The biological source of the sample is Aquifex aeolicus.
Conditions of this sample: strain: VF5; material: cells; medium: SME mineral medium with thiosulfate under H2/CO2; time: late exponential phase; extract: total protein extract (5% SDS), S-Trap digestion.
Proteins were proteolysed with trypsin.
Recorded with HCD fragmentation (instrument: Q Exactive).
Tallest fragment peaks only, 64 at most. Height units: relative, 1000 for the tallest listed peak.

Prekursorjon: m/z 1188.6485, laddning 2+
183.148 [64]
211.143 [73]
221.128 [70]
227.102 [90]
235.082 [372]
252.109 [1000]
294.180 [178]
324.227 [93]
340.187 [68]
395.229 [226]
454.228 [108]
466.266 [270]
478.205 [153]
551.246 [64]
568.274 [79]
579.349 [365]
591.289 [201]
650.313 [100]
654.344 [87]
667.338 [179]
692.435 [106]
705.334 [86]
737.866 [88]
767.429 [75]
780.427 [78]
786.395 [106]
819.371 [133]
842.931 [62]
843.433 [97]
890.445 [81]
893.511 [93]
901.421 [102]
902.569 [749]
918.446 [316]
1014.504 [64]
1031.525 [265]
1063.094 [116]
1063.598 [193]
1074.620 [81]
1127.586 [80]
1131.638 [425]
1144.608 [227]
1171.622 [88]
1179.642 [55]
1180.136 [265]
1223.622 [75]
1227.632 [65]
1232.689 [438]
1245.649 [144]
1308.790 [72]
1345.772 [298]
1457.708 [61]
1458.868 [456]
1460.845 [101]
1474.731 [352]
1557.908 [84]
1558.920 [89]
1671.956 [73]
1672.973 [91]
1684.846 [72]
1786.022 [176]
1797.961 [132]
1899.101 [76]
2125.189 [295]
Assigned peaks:
- y2, 294.180
- y3, 395.229
- y4, 466.266
- y5, 579.349
- y6, 692.435
- y8, 902.569
- y10, 1074.620
- y11, 1131.638
- y12, 1232.689
- y13, 1345.772
- y14, 1458.868
- y15, 1557.908
- y16, 1671.956
- y17, 1786.022
- y17 2+, 893.511
- y18, 1899.101
- y20, 2125.189
- y20 2+, 1063.094
- b2, 252.109
- b4, 478.205
- b5, 591.289
- b6, 705.334
- b7, 819.371
- b8, 918.446
- b9, 1031.525
- b10, 1144.608
- b11, 1245.649
- b14, 1474.731
- b14 2+, 737.866
- b15 2+, 786.395
- b16, 1684.846
- b16 2+, 842.931
- b17, 1797.961
- b2-NH3, 235.082
- b8-NH3, 901.421
- b9-NH3, 1014.504
- b10-NH3, 1127.586
- b11-H2O, 1227.632
- b14-NH3, 1457.708
- a8, 890.445
- parent-H2O 2+, 1179.642
- parent-NH3 2+, 1180.136
- PL-CO internal, 183.148
- PL internal, 211.143
- PE internal, 227.102
- PLI internal, 324.227
- PEI internal, 340.187
- PEIN internal, 454.228
- PEINN internal, 568.274
- PEINNV internal, 667.338
- b16 2+ iso1, 843.433
- y20 2+ iso1, 1063.598
- y15 iso1, 1558.920
- y16 iso1, 1672.973
Proposed sequence: NHPEINNVLLTGGDPLILATFK, confident, 99%
Mods: none; Molecular formula: C108H174N28O32; Precursor error: -1.0 ppm; Matched intensity: 93%; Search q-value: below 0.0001; Species: Aquifex aeolicus; Precursor neutral mass: 2375.282 Da; Residues the ladder does not order: N1-H2, P3-E4, G13-D14, F21-K22